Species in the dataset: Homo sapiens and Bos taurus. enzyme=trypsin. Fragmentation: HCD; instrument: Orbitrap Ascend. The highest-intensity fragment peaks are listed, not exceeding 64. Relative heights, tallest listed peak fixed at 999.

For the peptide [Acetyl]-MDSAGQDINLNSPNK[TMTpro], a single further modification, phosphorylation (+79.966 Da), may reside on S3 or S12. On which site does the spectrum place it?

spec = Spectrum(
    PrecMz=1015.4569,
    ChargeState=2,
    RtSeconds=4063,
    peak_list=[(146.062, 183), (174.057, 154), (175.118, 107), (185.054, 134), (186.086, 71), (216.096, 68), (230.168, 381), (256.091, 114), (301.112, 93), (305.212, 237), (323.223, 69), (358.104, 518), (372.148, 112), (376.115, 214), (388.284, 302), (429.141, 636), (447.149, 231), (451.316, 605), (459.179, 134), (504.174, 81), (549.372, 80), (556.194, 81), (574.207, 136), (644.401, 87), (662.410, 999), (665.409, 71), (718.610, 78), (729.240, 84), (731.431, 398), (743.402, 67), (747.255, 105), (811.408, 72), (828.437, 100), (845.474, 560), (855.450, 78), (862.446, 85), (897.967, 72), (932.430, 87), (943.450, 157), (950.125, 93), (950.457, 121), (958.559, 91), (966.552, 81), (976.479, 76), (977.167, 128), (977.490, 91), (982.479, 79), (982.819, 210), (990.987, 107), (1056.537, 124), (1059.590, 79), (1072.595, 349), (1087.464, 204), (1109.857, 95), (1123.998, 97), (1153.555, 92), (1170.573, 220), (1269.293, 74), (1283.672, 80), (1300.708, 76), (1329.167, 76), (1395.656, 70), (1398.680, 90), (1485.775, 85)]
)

The site of modification is S12; the peptide is [Acetyl]-MDSAGQDINLNS[Phospho]PNK[TMTpro]. S12 fits b3 at 376.115, b4 at 447.149 and y7 at 1170.573; the alternative, S3, fails to.

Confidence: 99%
What each peak is: [(146.062, "a1"), (174.057, "b1"), (186.086, "GQ internal"), (216.096, "SAG internal"), (301.112, "GQD internal"), (305.212, "tag ion"), (358.104, "b3-H2O"), (372.148, "AGQD internal"), (376.115, "b3"), (429.141, "b4-H2O"), (447.149, "b4"), (451.316, "y1"), (504.174, "b5"), (644.401, "y3-H2O"), (662.410, "y3"), (729.240, "b7-H2O"), (731.431, "y4-H3PO4"), (743.402, "y11-H3PO4(2+)"), (747.255, "b7"), (845.474, "y5-H3PO4"), (943.450, "y5"), (958.559, "y6-H3PO4"), (1056.537, "y6"), (1072.595, "y7-H3PO4"), (1087.464, "b10"), (1153.555, "y7-NH3"), (1170.573, "y7"), (1300.708, "y9-H3PO4"), (1398.680, "y9"), (1485.775, "y11-H3PO4")]